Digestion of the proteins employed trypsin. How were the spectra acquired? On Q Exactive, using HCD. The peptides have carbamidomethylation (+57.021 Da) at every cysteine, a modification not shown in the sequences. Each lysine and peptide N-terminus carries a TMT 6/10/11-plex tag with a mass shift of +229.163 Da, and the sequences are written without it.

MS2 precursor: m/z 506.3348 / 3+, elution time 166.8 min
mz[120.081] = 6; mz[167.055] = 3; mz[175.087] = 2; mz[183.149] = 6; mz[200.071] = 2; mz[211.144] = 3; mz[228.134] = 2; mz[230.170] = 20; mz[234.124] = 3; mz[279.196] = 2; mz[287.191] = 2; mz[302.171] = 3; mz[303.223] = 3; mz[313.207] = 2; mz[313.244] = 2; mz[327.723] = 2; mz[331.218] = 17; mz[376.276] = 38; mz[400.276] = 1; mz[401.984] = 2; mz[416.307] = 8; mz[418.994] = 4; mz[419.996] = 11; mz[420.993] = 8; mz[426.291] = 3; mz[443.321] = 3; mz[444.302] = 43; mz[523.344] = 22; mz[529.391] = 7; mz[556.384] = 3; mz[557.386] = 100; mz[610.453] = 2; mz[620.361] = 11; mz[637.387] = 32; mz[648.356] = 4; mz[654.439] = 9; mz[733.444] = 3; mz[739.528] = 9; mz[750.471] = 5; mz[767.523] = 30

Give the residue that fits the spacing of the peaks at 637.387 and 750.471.
Observed 113.084, residue mass 113.084, matched to leucine or isoleucine (L/I).

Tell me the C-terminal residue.
Residue: lysine (K).

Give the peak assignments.
immonium F = 120.081 | internal LP-CO = 183.149 | internal LP = 211.144 | internal IN = 228.134 | whole tag = 230.170 | a_1 = 303.223 | b_1 = 331.218 | y_1 = 376.276 | a_2 = 416.307 | b_2-H2O = 426.291 | b_2 = 444.302 | y_2 = 523.344 | a_3 = 529.391 | b_3 = 557.386 | y_3-NH3 = 620.361 | y_3 = 637.387 | b_4 = 654.439 | y_4-NH3 = 733.444 | a_5 = 739.528 | y_4 = 750.471 | b_5 = 767.523

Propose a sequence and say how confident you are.
1. TILPLINFK, very strong

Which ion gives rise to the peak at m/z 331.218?
The peak at m/z 331.218 is the ion b_1, which here means the first residue (T), charge 1+.

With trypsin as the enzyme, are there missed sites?
None were missed.